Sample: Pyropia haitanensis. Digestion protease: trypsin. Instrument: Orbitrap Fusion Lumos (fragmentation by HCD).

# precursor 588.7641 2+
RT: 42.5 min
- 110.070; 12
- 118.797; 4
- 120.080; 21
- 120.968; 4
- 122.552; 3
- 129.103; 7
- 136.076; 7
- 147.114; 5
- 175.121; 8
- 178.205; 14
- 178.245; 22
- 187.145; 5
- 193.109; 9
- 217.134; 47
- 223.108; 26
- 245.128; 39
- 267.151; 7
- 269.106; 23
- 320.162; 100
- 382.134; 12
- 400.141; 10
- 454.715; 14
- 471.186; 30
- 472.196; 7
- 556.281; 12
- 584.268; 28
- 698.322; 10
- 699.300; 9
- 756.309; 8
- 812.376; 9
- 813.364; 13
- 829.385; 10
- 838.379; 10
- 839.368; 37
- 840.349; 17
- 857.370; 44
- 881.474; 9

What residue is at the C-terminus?
G = glycine.

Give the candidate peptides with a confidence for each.
1) HMMALN(deam)GTPFG (secure, 98%)

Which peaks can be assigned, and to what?
y(3) 320.162
int. PF-CO 217.134
b(8) 857.370
int. PF 245.128
b(8)-H2O 839.368
b(4) 471.186
b(5) 584.268
y(2) 223.108
b(2) 269.106
imm. F 120.080
b(8)-NH3 840.349
imm. H 110.070
b(3)-H2O 382.134
b(3) 400.141
b(6) 699.300
b(7) 756.309

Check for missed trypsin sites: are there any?
Missed sites: 0.